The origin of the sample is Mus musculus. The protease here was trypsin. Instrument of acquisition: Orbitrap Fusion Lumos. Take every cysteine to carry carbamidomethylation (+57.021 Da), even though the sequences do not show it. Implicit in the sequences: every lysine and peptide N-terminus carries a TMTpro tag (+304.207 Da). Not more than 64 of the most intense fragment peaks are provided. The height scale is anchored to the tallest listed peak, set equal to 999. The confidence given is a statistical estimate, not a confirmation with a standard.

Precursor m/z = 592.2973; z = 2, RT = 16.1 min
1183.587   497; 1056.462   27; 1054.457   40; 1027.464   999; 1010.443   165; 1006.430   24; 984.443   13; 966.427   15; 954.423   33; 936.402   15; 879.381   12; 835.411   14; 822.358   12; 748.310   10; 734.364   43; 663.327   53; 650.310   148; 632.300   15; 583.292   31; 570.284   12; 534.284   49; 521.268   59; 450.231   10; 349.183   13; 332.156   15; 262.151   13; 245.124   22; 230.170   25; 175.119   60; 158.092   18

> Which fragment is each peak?
175.12 (y1 +R), 262.15 (y2 +S), 349.18 (y3 +S), 450.23 (y4 +T), 521.27 (y5 +A), 650.31 (y6 +E), 822.36 (y8 +GD), 534.28 (b3 +GGD), 663.33 (b4 +E), 734.36 (b5 +A), 835.41 (b6 +T), 158.09 (y1-NH3), 245.12 (y2-NH3), 332.16 (y3-NH3), 632.30 (y6-H2O), 748.31 (y7-NH3), 583.29 (precursor-H2O++), 1183.59 (precursor)

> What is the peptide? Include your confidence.
GGDEATSSR - almost certain

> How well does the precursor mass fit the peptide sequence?
Referenced to the computed m/z of 592.2973, the error is -0.1 ppm.

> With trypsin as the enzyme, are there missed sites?
Zero missed sites.